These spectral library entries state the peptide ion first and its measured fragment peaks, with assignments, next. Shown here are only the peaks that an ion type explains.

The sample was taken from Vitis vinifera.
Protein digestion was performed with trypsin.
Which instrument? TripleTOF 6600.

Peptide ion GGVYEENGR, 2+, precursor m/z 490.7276
mz:136.074 int:352 <Imm-Y>
mz:186.121 int:192 <a3>
mz:214.117 int:405 <b3>
mz:232.140 int:100 <y2>
mz:265.113 int:68 <int(YE-CO)>
mz:293.108 int:68 <int(YE)>
mz:346.183 int:131 <y3>
mz:384.169 int:68 <y6²⁺>
mz:475.220 int:531 <y4>
mz:604.268 int:986 <y5>
mz:605.263 int:226 <y5 iso1>
mz:749.309 int:37 <b7>
mz:767.329 int:999 <y6>
Match probability: 99%

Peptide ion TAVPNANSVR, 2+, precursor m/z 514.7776
mz:173.090 int:550 <b2>
mz:174.096 int:33 <b2 iso1>
mz:175.119 int:64 <y1>
mz:244.170 int:18 <a3>
mz:272.162 int:165 <b3>
mz:361.223 int:33 <y3>
mz:379.200 int:638 <y7²⁺>
mz:382.209 int:18 <int(AVPN)>
mz:428.743 int:64 <y8²⁺>
mz:457.260 int:33 <y4-H2O>
mz:537.251 int:18 <b6-NH3>
mz:660.347 int:153 <y6>
mz:740.371 int:33 <y7-NH3>
mz:757.390 int:999 <y7>
mz:856.438 int:33 <y8>
Match probability: 98%

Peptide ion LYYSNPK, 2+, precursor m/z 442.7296
mz:129.100 int:19 <y1-H2O>
mz:136.076 int:635 <Imm-Y>
mz:137.078 int:14 <Imm-Y iso1>
mz:147.114 int:35 <y1>
mz:226.154 int:28 <y2-H2O>
mz:244.166 int:190 <y2>
mz:249.161 int:564 <a2>
mz:277.156 int:141 <b2>
mz:299.136 int:12 <int(SNP)>
mz:327.135 int:15 <int(YY)>
mz:341.186 int:20 <y3-NH3>
mz:358.209 int:33 <y3>
mz:428.214 int:25 <y4-NH3>
mz:445.242 int:99 <y4>
mz:528.206 int:17 <int(YYSN)>
mz:590.297 int:19 <y5-H2O>
mz:608.307 int:999 <y5>
mz:771.371 int:268 <y6>
Match probability: 99%

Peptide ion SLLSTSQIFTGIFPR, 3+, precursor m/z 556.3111
mz:120.081 int:581 <Imm-F>
mz:173.130 int:899 <a2>
mz:175.122 int:77 <y1>
mz:201.124 int:999 <b2>
mz:272.164 int:77 <y2>
mz:314.215 int:77 <b3>
mz:345.697 int:155 <y6²⁺>
mz:401.242 int:46 <b4>
mz:402.210 int:77 <y3-NH3>
mz:419.238 int:155 <y3>
mz:484.276 int:77 <b5-H2O>
mz:589.347 int:418 <y5>
mz:690.393 int:875 <y6>
mz:717.383 int:46 <b7>
mz:812.443 int:46 <b8-H2O>
mz:819.427 int:116 <y7-H2O>
mz:830.448 int:77 <b8>
mz:837.465 int:697 <y7>
mz:932.549 int:77 <y8-H2O>
mz:1078.612 int:77 <b10>
Match probability: 99%